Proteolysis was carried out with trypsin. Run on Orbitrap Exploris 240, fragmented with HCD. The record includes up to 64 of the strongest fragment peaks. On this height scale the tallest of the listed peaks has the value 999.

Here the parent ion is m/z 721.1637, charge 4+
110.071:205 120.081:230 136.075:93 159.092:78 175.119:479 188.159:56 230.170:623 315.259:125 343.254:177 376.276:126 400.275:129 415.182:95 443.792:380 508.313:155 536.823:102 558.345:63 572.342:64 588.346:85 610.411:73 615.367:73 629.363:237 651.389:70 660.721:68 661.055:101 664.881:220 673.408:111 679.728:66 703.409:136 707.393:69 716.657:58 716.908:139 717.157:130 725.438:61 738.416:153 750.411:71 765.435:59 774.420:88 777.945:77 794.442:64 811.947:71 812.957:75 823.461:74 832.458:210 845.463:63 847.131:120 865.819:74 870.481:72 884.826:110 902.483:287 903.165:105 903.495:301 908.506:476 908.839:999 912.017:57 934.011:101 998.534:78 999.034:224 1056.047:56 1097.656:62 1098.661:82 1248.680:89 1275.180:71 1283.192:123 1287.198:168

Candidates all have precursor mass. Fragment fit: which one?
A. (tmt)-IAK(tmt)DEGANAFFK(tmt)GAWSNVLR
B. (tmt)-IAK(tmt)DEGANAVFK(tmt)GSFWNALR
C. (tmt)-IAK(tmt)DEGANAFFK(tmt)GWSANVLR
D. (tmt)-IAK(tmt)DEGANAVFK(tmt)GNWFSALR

Candidate A: (tmt)-IAK(tmt)DEGANAFFK(tmt)GAWSNVLR. The b and y ions that match come to 25 for A, 15 for B, 23 for C and 15 for D.

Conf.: 0.99
Fragment assignments: {"175.12": "y1", "588.35": "y5", "774.42": "y6", "845.46": "y7", "902.48": "y8", "812.96": "y12 2+", "934.01": "y15 2+", "998.53": "y16 2+", "1056.05": "y17 2+", "847.13": "y19 3+", "343.25": "b1", "443.79": "b4 2+", "508.31": "b5 2+", "536.82": "b6 2+", "572.34": "b7 2+", "629.36": "b8 2+", "664.88": "b9 2+", "738.42": "b10 2+", "811.95": "b11 2+", "660.72": "b12 3+", "679.73": "b13 3+", "703.41": "b14 3+", "765.44": "b15 3+", "794.44": "b16 3+", "832.46": "b17 3+", "315.26": "a1", "716.66": "precursor-H2O 4+", "716.91": "precursor-NH3 4+", "120.08": "F immonium", "159.09": "W immonium", "230.17": "whole tag", "661.06": "b12 3+ 13C", "717.16": "precursor-NH3 4+ 13C"}